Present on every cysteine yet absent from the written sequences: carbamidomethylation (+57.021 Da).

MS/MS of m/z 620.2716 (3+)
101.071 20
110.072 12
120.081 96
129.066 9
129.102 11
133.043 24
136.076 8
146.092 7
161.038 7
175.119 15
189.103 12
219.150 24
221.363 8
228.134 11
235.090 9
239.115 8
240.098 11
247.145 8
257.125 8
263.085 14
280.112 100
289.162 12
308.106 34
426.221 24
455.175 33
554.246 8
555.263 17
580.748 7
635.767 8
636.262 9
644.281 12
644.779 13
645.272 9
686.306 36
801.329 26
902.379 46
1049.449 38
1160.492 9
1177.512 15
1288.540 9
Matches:
  CFFVQQFTDMEHNR (0.99)
Elemental formula: C81H115N23O24S2
Calculated mass: 1857.7927 Da
Mass error: +0.2 ppm
Explained intensity: 82%
Organism: Homo sapiens
Order not fixed by the main ion series: C1-F2
Peak assignments: {"y1": 175.12, "y2": 289.16, "y3": 426.22, "y4": 555.26, "y5": 686.31, "y6": 801.33, "y7": 902.38, "y8": 1049.45, "y9": 1177.51, "b2": 308.11, "b3": 455.18, "b4": 554.25, "y9-17^2": 580.75, "y10-17": 1288.54, "y10-18^2": 644.28, "y10-17^2": 644.78, "a1": 133.04, "a2": 280.11, "int FV-28": 219.15, "int VQ": 228.13, "int FV": 247.15, "int QQ": 257.13, "Imm-Q": 101.07, "Imm-H": 110.07, "Imm-F": 120.08}

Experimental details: Sample species: Homo sapiens. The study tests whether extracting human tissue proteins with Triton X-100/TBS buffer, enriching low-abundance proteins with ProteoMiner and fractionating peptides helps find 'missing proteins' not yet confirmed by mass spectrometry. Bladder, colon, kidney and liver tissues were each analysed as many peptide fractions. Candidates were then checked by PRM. Experimental condition: material: liver tissue; method: LC-MS/MS, Q Exactive HF. Frag. method: HCD.